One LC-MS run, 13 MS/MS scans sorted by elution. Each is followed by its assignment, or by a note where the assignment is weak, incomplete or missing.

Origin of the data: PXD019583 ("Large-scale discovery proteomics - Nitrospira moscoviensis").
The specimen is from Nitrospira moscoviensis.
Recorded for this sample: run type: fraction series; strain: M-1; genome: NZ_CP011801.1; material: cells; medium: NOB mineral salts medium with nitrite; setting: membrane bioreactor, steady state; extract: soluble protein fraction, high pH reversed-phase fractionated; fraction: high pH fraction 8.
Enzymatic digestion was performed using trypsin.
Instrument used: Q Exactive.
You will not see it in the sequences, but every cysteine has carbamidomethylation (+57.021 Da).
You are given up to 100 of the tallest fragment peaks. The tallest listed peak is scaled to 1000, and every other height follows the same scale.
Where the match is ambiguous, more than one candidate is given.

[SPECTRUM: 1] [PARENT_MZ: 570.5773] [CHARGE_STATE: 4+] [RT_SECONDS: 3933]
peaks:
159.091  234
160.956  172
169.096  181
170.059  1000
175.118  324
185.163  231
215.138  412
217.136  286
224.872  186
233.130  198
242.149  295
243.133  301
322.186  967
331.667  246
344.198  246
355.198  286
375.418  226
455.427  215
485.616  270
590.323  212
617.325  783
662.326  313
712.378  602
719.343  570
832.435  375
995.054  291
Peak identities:
* 617.33 = y6
* 322.19 = b3
* 243.13 = b4++
* 712.38 = b7
* 590.32 = b12++
* 344.20 = y3-H2O
* 355.20 = internal PASV
Call: ALHYGLGIPASVLLQKPSASQK selected as M+1 (possible, 60%)
Neutral mass: 2278.280 Da (M+1 peak)

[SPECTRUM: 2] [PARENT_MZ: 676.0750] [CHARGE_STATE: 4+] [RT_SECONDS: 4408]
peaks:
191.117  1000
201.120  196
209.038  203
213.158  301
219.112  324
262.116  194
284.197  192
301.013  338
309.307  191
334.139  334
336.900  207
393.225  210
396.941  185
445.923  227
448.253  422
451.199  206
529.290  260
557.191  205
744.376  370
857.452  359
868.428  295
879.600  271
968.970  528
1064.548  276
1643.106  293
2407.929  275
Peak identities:
* 448.25 = y4
* 1064.55 = y10
* 868.43 = y16++
* 219.11 = b2
* 334.14 = b3
* 191.12 = a2
Call: AFDMWLEAGHYASRPPGEVHGPFK selected as M+2 (possible, 60%)
Neutral mass: 2700.271 Da (M+2 peak)

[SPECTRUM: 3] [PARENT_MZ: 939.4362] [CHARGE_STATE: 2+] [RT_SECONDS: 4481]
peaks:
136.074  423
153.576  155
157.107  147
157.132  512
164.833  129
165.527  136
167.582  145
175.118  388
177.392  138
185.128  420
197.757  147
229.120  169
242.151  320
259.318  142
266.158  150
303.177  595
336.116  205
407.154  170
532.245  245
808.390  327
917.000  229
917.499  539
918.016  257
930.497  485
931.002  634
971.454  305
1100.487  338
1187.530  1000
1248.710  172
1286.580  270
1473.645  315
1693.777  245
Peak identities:
* 175.12 = y1
* 303.18 = y3
* 532.25 = y5
* 808.39 = y7
* 971.45 = y8
* 1100.49 = y9
* 1187.53 = y10
* 185.13 = b2
* 242.15 = b3
* 157.11 = y1-H2O
* 157.13 = a2
* 336.12 = internal GYD
* 407.15 = internal GYDA
* 136.07 = imm. Y
Call: AIGYDAVSEYYINDAGR selected as M+1 (confident, 99%)
Modified residues: none
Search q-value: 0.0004
Neutral mass: 1876.858 Da (M+1 peak)

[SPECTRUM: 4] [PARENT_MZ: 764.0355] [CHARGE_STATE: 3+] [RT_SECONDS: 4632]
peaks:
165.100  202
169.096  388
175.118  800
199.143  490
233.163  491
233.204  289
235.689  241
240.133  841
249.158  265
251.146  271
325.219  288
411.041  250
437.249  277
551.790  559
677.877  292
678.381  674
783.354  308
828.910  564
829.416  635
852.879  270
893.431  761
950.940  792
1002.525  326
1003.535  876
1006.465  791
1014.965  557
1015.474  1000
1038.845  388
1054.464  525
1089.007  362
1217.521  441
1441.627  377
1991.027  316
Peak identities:
* 175.12 = y1
* 551.79 = y9++
* 828.91 = y13++
* 893.43 = y14++
* 950.94 = y15++
* 1014.97 = y16++
* 1006.47 = y16-NH3++
* 1441.63 = b11-NH3
* 233.16 = a2
* 829.42 = y13++ isotope
* 1015.47 = y16++ isotope
Call: LFQDEYYIDRDMVQQAVR selected as M+1 (probable, 90%)
Modified residues: none
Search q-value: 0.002
Neutral mass: 2289.085 Da (M+1 peak)

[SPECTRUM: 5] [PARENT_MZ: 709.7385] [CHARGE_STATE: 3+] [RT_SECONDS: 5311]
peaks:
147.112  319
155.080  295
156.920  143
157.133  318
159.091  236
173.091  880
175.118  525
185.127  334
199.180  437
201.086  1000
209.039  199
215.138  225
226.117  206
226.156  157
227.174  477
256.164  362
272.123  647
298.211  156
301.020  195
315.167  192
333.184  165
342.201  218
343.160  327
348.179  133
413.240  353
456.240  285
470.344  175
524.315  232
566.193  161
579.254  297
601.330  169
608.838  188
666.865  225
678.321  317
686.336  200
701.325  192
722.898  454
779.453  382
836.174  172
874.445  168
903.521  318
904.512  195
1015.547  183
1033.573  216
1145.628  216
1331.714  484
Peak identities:
* 147.11 = y1
* 903.52 = y8
* 608.84 = y11++
* 1331.71 = y12
* 722.90 = y13++
* 779.45 = y14++
* 201.09 = b2
* 272.12 = b3
* 343.16 = b4
* 456.24 = b5
* 601.33 = y5-H2O
* 1015.55 = y9-NH3
* 173.09 = a2
* 315.17 = a4
* 157.13 = internal AL-CO
* 185.13 = internal AL
* 199.18 = internal LL-CO
* 227.17 = internal LL
* 256.16 = internal AAL
* 298.21 = internal ALL
* 342.20 = internal LID
* 413.24 = internal LIDA
Call: AEAALLLIDALEGVKEQSKK selected as M+1 (confident, 99%)
Modified residues: none
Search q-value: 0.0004
Neutral mass: 2126.194 Da (M+1 peak)

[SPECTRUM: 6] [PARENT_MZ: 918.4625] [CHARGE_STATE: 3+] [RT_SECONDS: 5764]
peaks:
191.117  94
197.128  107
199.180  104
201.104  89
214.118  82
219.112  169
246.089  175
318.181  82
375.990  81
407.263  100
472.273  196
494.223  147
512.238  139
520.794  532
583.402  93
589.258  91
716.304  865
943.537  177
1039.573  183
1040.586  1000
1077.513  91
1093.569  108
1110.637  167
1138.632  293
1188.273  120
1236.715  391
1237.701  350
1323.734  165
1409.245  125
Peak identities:
* 943.54 = y8
* 472.27 = y8++
* 1040.59 = y9
* 520.79 = y9++
* 1236.72 = y11
* 1323.73 = y12
* 219.11 = b2
* 318.18 = b3
* 201.10 = b2-H2O
* 1077.51 = b11-H2O
* 191.12 = a2
* 197.13 = internal PV
* 407.26 = internal PPVL
Call: AFVCTTVSTAGGQ[Deamidated]FSPVPPVLIMQSR selected as M+2 (possible, 50%); else AFVCTTVSTAGGQFSPVPPVLIMQSR selected as M+3 (unlikely, 10%)
The 1 Da shift has two readings: isotope or deamidation.
Neutral mass: 2752.366 Da (M+2 peak)

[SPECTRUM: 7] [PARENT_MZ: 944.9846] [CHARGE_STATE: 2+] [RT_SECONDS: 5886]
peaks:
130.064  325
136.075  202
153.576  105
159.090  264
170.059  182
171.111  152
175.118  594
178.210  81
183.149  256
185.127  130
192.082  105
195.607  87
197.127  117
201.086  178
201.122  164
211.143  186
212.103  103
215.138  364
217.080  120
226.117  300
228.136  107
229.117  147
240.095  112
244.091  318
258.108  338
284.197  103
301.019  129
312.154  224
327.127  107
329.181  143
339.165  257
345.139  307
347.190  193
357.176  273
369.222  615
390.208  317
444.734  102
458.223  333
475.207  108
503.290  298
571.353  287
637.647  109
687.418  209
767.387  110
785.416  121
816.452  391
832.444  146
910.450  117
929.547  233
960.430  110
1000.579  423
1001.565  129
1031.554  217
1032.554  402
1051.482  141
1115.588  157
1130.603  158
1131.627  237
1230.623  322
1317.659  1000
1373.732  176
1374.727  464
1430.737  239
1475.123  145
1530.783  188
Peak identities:
* 175.12 = y1
* 390.21 = y3
* 503.29 = y4
* 687.42 = y6
* 816.45 = y7
* 929.55 = y8
* 1000.58 = y9
* 1115.59 = y10
* 1230.62 = y11
* 1317.66 = y12
* 1430.74 = y13
* 215.14 = b2
* 458.22 = b4
* 197.13 = b2-H2O
* 312.15 = b3-H2O
* 327.13 = internal TDQ-H2O
* 329.18 = internal QLS
* 345.14 = internal TDQ
* 357.18 = internal DQL
Call: ITDQLSDDAIEALLSQR selected as M+1 (confident, 99%)
Modified residues: none
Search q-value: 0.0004
Neutral mass: 1887.955 Da (M+1 peak)

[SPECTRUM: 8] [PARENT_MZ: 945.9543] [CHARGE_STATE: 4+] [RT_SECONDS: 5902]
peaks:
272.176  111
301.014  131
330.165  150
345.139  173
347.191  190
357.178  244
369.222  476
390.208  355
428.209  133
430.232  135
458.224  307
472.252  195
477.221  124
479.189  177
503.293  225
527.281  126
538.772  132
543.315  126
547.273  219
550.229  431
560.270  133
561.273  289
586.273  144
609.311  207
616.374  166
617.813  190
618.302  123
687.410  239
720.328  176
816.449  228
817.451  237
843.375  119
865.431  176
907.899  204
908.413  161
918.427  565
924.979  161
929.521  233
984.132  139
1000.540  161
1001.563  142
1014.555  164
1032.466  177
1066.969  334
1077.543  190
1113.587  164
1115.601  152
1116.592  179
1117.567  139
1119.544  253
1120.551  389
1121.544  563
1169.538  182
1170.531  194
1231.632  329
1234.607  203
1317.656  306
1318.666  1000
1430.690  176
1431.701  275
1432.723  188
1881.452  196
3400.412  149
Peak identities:
* 479.19 = y4
* 550.23 = y5
* 720.33 = y7
* 918.43 = y9
* 1032.47 = y10
* 1169.54 = y11
* 907.90 = y18++
* 1066.97 = y21++
* 503.29 = b4
* 1121.54 = b10
* 561.27 = b10++
* 1234.61 = b11
* 617.81 = b11++
* 1170.53 = y11 isotope
Call: VQKFDNAGNFIILWGNFGAANANFHNPTGIACDGK selected as M+2 (likely, 75%); else VQKFDNAGNFIILWGN[Deamidated]FGAANANFHNPTGIACDGK selected as M+1 (unlikely, 5%)
The 1 Da shift has two readings: isotope or deamidation.
Neutral mass: 3779.788 Da (M+2 peak)

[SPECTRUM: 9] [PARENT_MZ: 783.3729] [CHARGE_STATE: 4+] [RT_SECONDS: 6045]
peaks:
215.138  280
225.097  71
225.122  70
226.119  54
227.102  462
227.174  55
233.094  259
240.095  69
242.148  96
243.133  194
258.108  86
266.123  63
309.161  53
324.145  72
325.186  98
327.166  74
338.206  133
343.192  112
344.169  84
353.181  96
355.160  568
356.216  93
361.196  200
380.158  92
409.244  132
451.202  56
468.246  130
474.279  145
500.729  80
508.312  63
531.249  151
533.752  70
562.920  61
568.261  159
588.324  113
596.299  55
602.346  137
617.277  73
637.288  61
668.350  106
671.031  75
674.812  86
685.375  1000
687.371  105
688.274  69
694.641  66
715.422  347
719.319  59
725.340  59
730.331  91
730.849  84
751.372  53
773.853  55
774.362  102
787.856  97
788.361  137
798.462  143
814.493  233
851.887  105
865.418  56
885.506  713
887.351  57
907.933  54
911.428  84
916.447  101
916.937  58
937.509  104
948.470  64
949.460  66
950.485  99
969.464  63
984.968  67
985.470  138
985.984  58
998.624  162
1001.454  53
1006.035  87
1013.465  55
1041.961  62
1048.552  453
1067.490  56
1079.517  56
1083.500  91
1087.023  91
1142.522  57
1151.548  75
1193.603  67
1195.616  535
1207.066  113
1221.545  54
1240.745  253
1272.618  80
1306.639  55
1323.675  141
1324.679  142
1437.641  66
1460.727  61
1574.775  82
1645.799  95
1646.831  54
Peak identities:
* 361.20 = y2
* 474.28 = y3
* 588.32 = y4
* 685.38 = y5
* 343.19 = y5++
* 798.46 = y6
* 1048.55 = y8
* 1195.62 = y9
* 1323.68 = y10
* 1460.73 = y11
* 1574.78 = y12
* 1645.80 = y13
* 916.45 = y14++
* 984.97 = y15++
* 1087.02 = y17++
* 1151.55 = y18++
* 233.09 = b2
* 694.64 = b17+++
* 344.17 = y2-NH3
* 668.35 = y5-NH3
* 1306.64 = y10-NH3
* 907.93 = y14-NH3++
* 1142.52 = y18-H2O++
* 1207.07 = y19-NH3++
* 325.19 = internal LPN
* 355.16 = internal PEQ
* 451.20 = internal ANHQ
* 468.25 = internal PEQL
* 596.30 = internal PEQLQ
* 725.34 = internal PEQLQE
* 985.47 = y15++ isotope
* 1324.68 = y10 isotope
Call: MTPEQLQEGFHWANHQFYSLPNIWR selected as M+1 (probable, 95%)
Modified residues: none
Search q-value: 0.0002
Neutral mass: 3129.462 Da (M+1 peak)

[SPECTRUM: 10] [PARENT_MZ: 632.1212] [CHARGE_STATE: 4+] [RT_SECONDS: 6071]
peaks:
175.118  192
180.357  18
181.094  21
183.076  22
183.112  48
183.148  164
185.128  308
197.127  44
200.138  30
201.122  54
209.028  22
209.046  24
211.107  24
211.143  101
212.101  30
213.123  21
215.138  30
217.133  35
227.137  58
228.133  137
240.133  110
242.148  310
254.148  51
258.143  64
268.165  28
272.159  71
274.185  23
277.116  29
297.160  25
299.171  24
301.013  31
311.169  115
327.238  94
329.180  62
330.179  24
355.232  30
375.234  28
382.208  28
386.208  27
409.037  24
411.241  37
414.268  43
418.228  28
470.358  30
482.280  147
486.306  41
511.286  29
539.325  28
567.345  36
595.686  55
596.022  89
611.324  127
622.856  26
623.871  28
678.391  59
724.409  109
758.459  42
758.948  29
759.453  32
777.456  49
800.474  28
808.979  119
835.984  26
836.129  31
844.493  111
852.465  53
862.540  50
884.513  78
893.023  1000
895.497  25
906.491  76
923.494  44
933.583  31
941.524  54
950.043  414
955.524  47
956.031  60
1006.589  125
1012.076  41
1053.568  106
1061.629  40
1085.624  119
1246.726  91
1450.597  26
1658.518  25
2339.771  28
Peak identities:
* 175.12 = y1
* 274.19 = y2
* 411.24 = y3
* 482.28 = y4
* 611.32 = y5
* 724.41 = y6
* 852.47 = y7
* 923.49 = y8
* 1246.73 = y11
* 623.87 = y11++
* 758.46 = y13++
* 808.98 = y14++
* 844.49 = y15++
* 893.02 = y16++
* 595.69 = y16+++
* 950.04 = y17++
* 1006.59 = y18++
* 1085.62 = y20++
* 185.13 = b2
* 242.15 = b3
* 355.23 = b4
* 297.16 = y5-H2O++
* 418.23 = y7-NH3++
* 800.47 = y14-NH3++
* 835.98 = y15-NH3++
* 884.51 = y16-NH3++
* 941.52 = y17-NH3++
* 327.24 = a4
* 183.11 = internal IS-H2O
* 183.15 = internal PL-CO
* 197.13 = internal TL-H2O
* 200.14 = internal LN-CO
* 201.12 = internal IS
* 211.14 = internal PL
* 212.10 = internal NP
* 215.14 = internal TL
* 228.13 = internal LN
* 240.13 = internal GIS-H2O
* 254.15 = internal ISA-H2O
* 258.14 = internal GIS
* 272.16 = internal ISA
* 299.17 = internal ALN
* 329.18 = internal GISA
* 539.33 = internal PATLR
* 596.02 = y16+++ isotope
Call: AIGISALNPATLRPLLAQLEAHVR selected as M+1 (confident, 99%)
Modified residues: none
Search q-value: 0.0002
Neutral mass: 2524.456 Da (M+1 peak)

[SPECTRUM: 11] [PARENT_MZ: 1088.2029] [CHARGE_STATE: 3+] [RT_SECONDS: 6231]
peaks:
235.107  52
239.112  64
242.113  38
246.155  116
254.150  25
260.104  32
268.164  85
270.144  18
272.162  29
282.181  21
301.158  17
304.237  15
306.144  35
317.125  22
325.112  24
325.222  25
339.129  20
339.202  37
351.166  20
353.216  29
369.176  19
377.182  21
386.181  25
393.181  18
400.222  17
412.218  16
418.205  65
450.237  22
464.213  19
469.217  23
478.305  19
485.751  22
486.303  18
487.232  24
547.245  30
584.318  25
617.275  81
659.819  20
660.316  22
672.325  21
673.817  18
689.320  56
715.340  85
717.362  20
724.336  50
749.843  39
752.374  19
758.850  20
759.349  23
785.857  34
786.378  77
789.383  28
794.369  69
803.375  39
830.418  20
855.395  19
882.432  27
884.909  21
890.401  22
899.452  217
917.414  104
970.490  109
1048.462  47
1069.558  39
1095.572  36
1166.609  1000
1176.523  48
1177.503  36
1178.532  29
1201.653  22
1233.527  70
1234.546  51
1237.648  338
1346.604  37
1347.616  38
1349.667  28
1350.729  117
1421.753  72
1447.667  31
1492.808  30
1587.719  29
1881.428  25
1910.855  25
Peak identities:
* 246.16 = y2
* 418.21 = y4
* 547.25 = y5
* 689.32 = y7
* 899.45 = y9
* 450.24 = y9++
* 970.49 = y10
* 485.75 = y10++
* 1069.56 = y11
* 1166.61 = y12
* 1237.65 = y13
* 1350.73 = y14
* 1421.75 = y15
* 1492.81 = y16
* 239.11 = b2
* 386.18 = b3
* 487.23 = b4
* 715.34 = b6
* 786.38 = b7
* 917.41 = b8
* 1048.46 = b9
* 1176.52 = b10
* 1233.53 = b11
* 617.28 = b11++
* 1346.60 = b12
* 673.82 = b12++
* 1447.67 = b13
* 724.34 = b13++
* 803.38 = b15++
* 884.91 = b16++
* 1910.86 = b18
* 882.43 = y9-NH3
* 469.22 = b4-H2O
* 758.85 = b14-H2O++
* 759.35 = b14-NH3++
* 1587.72 = b15-H2O
* 794.37 = b15-H2O++
* 235.11 = internal AY
* 254.15 = internal GLT-H2O
* 260.10 = internal MQ
* 268.16 = internal APV
* 272.16 = internal GLT
* 282.18 = internal IAP
* 306.14 = internal AYA
* 317.13 = internal MQG
* 339.20 = internal APVA
* 353.22 = internal AIAP
* 377.18 = internal AYAA
* 478.31 = internal PVAPI
* 1347.62 = b12 isotope
Call: THFTIDAMMQGLTSAYAAIAPVAPIAAEGDRA selected as M+2 (confident, 99%)
Modified residues: none
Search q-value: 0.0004
Neutral mass: 3261.587 Da (M+2 peak)

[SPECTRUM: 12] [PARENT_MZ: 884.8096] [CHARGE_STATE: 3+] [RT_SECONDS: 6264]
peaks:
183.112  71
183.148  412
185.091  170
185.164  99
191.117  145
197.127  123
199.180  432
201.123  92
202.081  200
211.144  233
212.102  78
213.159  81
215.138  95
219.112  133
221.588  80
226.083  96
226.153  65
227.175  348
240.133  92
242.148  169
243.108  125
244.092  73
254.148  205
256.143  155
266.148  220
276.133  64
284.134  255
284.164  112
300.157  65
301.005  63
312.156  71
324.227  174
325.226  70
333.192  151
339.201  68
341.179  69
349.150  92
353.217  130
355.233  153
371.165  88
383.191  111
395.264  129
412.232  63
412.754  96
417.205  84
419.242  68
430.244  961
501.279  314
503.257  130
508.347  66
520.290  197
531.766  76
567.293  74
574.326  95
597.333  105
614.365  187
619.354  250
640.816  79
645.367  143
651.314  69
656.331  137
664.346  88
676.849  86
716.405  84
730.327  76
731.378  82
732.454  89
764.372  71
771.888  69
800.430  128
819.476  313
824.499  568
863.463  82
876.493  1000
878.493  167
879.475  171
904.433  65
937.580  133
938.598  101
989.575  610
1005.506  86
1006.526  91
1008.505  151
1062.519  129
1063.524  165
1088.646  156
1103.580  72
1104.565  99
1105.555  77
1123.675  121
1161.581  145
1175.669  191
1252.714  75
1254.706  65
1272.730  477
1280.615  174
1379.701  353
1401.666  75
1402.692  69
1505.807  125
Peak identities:
* 419.24 = y3
* 520.29 = y4
* 619.35 = y5
* 819.48 = y7
* 876.49 = y8
* 989.58 = y9
* 1088.65 = y10
* 1175.67 = y11
* 1272.73 = y12
* 219.11 = b2
* 276.13 = b3
* 800.43 = b9
* 1280.62 = b13
* 640.82 = b13++
* 1379.70 = b14
* 503.26 = y4-NH3
* 430.24 = y8-NH3++
* 1254.71 = y12-H2O
* 879.48 = b18-H2O++
* 191.12 = a2
* 212.10 = internal GPG
* 312.16 = internal DVP
Call: FAGPGSLGLHEVDVPSVIGSLVTLMR selected as M+1 (confident, 99%)
Modified residues: none
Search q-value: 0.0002
Neutral mass: 2651.407 Da (M+1 peak)

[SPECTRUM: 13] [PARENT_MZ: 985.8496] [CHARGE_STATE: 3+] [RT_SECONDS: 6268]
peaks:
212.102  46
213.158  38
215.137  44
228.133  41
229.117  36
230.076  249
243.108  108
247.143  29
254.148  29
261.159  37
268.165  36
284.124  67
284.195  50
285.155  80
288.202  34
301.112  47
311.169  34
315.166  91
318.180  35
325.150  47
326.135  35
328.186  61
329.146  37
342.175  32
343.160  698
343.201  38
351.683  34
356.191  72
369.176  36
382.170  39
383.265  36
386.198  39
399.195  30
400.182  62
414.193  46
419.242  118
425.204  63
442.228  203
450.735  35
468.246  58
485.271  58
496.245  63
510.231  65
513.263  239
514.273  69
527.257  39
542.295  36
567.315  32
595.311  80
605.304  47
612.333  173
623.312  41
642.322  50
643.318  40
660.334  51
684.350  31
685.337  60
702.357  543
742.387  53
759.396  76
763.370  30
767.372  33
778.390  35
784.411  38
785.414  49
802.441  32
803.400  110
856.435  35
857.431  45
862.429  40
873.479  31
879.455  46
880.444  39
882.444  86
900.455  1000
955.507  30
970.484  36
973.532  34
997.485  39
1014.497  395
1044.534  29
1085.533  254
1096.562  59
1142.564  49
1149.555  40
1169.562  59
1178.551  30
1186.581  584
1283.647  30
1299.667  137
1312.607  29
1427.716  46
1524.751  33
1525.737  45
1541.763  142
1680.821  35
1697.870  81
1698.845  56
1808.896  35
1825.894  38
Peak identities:
* 288.20 = y2
* 419.24 = y3
* 605.30 = y5
* 702.36 = y6
* 351.68 = y6++
* 803.40 = y7
* 900.46 = y8
* 450.74 = y8++
* 1014.50 = y9
* 1085.53 = y10
* 1186.58 = y11
* 1299.67 = y12
* 1427.72 = y13
* 1541.76 = y14
* 1697.87 = y16
* 230.08 = b2
* 343.16 = b3
* 442.23 = b4
* 513.26 = b5
* 612.33 = b6
* 759.40 = b7
* 973.53 = b9
* 684.35 = y6-H2O
* 685.34 = y6-NH3
* 882.44 = y8-H2O
* 1169.56 = y11-NH3
* 1524.75 = y14-NH3
* 1680.82 = y16-NH3
* 1808.90 = y17-NH3
* 325.15 = b3-H2O
* 326.14 = b3-NH3
* 425.20 = b4-NH3
* 595.31 = b6-NH3
* 315.17 = a3
* 485.27 = a5
* 212.10 = internal NP
* 213.16 = internal LV
* 215.14 = internal LT
* 228.13 = internal VQ
* 229.12 = internal DL
* 243.11 = internal NQ
* 247.14 = internal VF
* 261.16 = internal FL
* 284.12 = internal PGE
* 284.20 = internal LVA
* 285.16 = internal GVQ
* 318.18 = internal AVF
* 328.19 = internal DLV
* 342.18 = internal VNQ
* 356.19 = internal NQI
* 383.27 = internal LVAV
* 399.20 = internal QGVN
Call: NDLVAVFLTGVQGVNQITANPTPGEMLR selected as M+1 (confident, 99%)
Modified residues: none
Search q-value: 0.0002
Neutral mass: 2954.527 Da (M+1 peak)